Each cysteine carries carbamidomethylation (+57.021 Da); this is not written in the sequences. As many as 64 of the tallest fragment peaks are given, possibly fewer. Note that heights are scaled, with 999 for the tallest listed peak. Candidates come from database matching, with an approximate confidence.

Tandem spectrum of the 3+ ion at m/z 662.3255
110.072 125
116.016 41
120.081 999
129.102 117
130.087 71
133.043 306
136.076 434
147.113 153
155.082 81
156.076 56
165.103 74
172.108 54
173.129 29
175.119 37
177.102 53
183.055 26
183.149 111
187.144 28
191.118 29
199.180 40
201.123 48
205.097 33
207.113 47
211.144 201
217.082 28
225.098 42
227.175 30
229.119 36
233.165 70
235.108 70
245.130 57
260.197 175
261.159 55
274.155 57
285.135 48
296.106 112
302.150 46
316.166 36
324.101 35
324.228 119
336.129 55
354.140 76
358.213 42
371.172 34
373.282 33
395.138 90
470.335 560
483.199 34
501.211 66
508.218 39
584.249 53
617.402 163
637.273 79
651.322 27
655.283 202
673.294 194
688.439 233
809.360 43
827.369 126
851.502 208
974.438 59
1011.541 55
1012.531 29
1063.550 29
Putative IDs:
1. TN[+0.9840]HFTAPGFCYAFPLLK (prob. 98%)
Modified residues: deamidation on N2; Calculated monoisotopic mass: 1983.9553 Da; Intensity explained: 87%
Marked peaks:
110.072: H immonium
120.081: F immonium
129.102: y1-H2O
130.087: y1-NH3
133.043: C(cam) immonium
136.076: Y immonium
147.113: y1
155.082: int. PG
177.102: int. GF-CO
183.149: int. PL-CO
187.144: y3++
199.180: int. LL-CO
205.097: int. GF
207.113: int. YA-CO
211.144: int. PL
217.082: b2
227.175: int. LL
235.108: int. YA
245.130: int. FP
260.197: y2
285.135: int. HF
296.106: int. CY-CO
302.150: int. PGF
316.166: int. AFP
324.101: int. CY
324.228: int. PLL
336.129: b3-H2O
354.140: b3
358.213: int. FPL
373.282: y3
395.138: int. CYA
470.335: y4
483.199: b4-H2O
501.211: b4
584.249: b5-H2O
617.402: y5
655.283: b6-H2O
673.294: b6
688.439: y6
809.360: b8-H2O
827.369: b8
851.502: y7
974.438: b9
1011.541: y8

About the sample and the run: The study covers Spodoptera frugiperda and Trichoplusia ni. Protein cleavage by trypsin. Fragment m/z values are singly charged equivalents where a charge could be assigned, and as recorded otherwise.